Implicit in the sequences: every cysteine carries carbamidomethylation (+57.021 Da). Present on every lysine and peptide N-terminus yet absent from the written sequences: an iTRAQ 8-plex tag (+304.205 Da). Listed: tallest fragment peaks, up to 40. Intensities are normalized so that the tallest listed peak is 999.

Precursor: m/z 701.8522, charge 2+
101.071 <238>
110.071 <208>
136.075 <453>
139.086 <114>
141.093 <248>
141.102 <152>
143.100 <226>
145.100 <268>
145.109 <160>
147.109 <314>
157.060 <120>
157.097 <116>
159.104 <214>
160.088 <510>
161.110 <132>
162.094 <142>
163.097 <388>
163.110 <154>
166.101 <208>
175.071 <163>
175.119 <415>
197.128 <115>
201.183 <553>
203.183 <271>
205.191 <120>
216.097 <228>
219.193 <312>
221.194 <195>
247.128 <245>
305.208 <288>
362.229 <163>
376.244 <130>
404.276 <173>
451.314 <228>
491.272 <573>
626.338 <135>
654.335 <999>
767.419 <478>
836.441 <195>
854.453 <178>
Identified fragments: imm(Q) = 101.071; imm(Y) = 136.075; y2 = 247.128; b1 = 362.229; b2 = 491.272; a3 = 626.338; b3 = 654.335; b4 = 767.419; b5-H2O = 836.441; b5 = 854.453
Candidate: GEYLSSSQLD, 0.99
Modifications: only the fixed ones
Molecular formula: C53[13C]7H95N14[15N]O23
Explained intensity: 35%
Bond coverage: 6 of 9
Source protein: Phycocyanin beta subunit (cpcB1, B0JHB5)
Residues: 16-25
Species: Microcystis aeruginosa
Peptide ends: one end was not made by the enzyme

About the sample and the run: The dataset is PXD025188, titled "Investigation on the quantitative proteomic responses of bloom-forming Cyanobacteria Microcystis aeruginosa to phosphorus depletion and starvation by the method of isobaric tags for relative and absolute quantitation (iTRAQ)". The biological source of the sample is Microcystis aeruginosa. Sample details: strain: FACHB-905; material: cells; medium: BG-11 with varied phosphorus; time: 7 days; mixed conditions: phosphorus 5.4 mg/L (2 replicates), 0.054 mg/L (3 replicates), 0 mg/L (3 replicates); fraction: SCX fraction 10. Protein cleavage by trypsin. How were the spectra acquired? On Q Exactive HF, using HCD.